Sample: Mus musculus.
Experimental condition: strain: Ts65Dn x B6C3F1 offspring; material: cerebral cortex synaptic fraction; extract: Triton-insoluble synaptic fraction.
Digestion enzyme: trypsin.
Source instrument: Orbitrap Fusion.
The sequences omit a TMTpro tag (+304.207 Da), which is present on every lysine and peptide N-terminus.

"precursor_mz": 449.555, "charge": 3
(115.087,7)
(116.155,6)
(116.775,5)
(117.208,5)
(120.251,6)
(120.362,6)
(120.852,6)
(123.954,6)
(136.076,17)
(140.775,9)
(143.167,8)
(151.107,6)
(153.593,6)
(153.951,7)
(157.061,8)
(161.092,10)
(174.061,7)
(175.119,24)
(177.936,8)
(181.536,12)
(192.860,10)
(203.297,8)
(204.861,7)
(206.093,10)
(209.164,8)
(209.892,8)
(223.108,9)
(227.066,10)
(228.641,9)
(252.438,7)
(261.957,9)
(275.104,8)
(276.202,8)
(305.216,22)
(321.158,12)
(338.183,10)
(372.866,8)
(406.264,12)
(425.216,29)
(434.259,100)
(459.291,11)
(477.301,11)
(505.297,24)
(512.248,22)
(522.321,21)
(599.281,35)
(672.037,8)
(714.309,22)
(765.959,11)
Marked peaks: [(175.12, "y1"), (338.18, "y2"), (425.22, "y3"), (512.25, "y4"), (599.28, "y5"), (714.31, "y6"), (434.26, "b1"), (505.30, "b2"), (321.16, "y2-NH3"), (406.26, "a1"), (477.30, "a2"), (136.08, "imm(Y)"), (305.22, "cleaved tag")]
Possible identities:
- EAQDSSSYR (99%)
Formula: C49[13C]7H88N14[15N]2O22
Calculated monoisotopic mass: 1345.6435 Da
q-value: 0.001
Protein's organism: Mus musculus
Neutral mass: 1345.643 Da
Stretches of unproven order: none